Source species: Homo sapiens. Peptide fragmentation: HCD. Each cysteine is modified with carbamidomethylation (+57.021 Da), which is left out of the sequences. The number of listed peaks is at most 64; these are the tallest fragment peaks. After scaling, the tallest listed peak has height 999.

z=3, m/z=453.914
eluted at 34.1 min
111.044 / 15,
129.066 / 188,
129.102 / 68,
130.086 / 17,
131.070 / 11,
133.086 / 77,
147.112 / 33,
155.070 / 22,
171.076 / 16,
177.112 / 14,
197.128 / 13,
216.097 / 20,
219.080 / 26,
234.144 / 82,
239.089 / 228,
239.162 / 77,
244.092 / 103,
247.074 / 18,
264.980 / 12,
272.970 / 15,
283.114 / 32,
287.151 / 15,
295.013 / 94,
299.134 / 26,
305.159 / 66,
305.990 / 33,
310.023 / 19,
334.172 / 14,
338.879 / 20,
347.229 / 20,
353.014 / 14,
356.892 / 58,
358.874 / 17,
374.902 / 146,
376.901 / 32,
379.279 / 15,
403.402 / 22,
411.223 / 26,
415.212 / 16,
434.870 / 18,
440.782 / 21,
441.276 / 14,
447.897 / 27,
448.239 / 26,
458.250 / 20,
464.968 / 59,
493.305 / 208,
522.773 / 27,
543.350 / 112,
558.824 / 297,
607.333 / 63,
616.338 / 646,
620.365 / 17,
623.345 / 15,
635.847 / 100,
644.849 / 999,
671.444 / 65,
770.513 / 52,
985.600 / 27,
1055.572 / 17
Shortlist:
1) AGDMSQVKPVLSK, 0.99
Formula: C58H102N16O19S; Monoisotopic mass: 1358.7228 Da; Matched intensity: 70%; Bond coverage: 10 of 12; Source protein: C-Jun-amino-terminal kinase-interacting protein 3 (MAPK8IP3, Q9UPT6); Location: 1308-1320; Taxon: Homo sapiens
Fragment annotation:
147.11 → y1
234.14 → y2
347.23 → y3
543.35 → y5
671.44 → y6
770.51 → y7
985.60 → y9
493.31 → y9++
558.82 → y10++
616.34 → y11++
644.85 → y12++
129.07 → b2
244.09 → b3
129.10 → y1-H2O
130.09 → y1-NH3
440.78 → y8-H2O++
441.28 → y8-NH3++
607.33 → y11-H2O++
635.85 → y12-H2O++
216.10 → a3
448.24 → precursor-NH3+++
197.13 → internal-PV
219.08 → internal-MS
247.07 → internal-DM